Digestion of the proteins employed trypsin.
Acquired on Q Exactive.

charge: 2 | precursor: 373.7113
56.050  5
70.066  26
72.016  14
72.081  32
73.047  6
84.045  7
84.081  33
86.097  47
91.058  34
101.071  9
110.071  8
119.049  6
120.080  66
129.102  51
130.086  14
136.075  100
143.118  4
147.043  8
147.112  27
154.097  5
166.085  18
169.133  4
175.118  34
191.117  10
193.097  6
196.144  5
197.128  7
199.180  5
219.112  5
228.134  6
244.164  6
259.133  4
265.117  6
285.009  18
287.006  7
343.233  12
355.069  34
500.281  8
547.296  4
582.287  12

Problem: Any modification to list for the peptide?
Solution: Negative.

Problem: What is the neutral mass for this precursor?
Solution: 745.408 Da, the result of (m/z minus 1.00728) times 2.

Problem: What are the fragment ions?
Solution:
- y1 +K, 147.11
- y3 +PV, 343.23
- b2 +FA, 219.11
- y1-H2O, 129.10
- y1-NH3, 130.09
- a2, 191.12
- immonium P, 70.07
- immonium V, 72.08
- immonium Q-NH3, 84.05
- immonium K-NH3, 84.08
- immonium Q, 101.07
- immonium F, 120.08

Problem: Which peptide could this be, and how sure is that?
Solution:
- FAGQPVK | fairly confident

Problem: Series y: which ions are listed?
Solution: y1 and y3.

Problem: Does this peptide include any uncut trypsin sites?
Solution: No.

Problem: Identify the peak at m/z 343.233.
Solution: m/z 343.233, ion y3, the last 3 residues (PVK), charge 1+.